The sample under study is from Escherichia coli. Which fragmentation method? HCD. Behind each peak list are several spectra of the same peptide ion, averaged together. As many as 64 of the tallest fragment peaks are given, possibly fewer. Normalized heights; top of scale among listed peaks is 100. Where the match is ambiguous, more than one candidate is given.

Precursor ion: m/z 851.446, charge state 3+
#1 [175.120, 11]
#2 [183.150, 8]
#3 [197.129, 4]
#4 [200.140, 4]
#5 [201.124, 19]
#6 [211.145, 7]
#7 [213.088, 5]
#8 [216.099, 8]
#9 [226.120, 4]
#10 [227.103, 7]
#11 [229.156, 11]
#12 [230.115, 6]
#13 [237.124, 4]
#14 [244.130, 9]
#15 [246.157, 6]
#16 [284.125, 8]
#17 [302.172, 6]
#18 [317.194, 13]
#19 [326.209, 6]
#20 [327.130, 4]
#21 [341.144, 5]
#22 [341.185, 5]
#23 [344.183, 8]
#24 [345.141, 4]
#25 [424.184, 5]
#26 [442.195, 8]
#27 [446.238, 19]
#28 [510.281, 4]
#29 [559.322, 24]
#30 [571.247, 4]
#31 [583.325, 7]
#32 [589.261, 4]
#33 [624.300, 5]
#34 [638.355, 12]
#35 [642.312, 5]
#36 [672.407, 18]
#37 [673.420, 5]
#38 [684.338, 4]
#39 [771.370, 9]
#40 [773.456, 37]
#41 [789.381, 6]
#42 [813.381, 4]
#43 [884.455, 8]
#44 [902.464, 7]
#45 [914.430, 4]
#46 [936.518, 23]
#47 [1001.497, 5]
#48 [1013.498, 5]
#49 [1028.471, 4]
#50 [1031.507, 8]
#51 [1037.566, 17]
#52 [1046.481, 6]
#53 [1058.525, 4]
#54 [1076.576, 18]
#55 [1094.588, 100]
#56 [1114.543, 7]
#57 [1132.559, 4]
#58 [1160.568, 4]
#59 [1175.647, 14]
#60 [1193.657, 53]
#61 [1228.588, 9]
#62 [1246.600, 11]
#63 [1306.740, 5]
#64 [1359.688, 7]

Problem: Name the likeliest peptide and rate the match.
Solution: SITGPADFIETNIVGTYTLLEAAR, 0.99

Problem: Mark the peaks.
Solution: 175.12 y1 | 201.12 b2 | 216.10 int TN | 226.12 int GPA | 246.16 y2 | 284.13 int PAD | 302.17 b3 | 317.19 y3 | 327.13 int ETN-H2O | 341.14 int GPAD | 341.19 b4-H2O | 344.18 int IET | 345.14 int ETN | 446.24 y4 | 510.28 y9-H2O++ | 559.32 y5 | 624.30 b7-H2O | 642.31 b7 | 672.41 y6 | 673.42 y6 13C | 771.37 b8-H2O | 773.46 y7 | 789.38 b8 | 884.46 b9-H2O | 902.46 b9 | 936.52 y8 | 1031.51 b10 | 1037.57 y9 | 1076.58 y10-H2O | 1094.59 y10 | 1114.54 b11-H2O | 1132.56 b11 | 1175.65 y11-H2O | 1193.66 y11 | 1228.59 b12-H2O | 1246.60 b12 | 1306.74 y12 | 1359.69 b13

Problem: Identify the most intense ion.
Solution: m/z 1094.588 corresponds to y10, i.e. the last 10 residues (GTYTLLEAAR), charge 1+.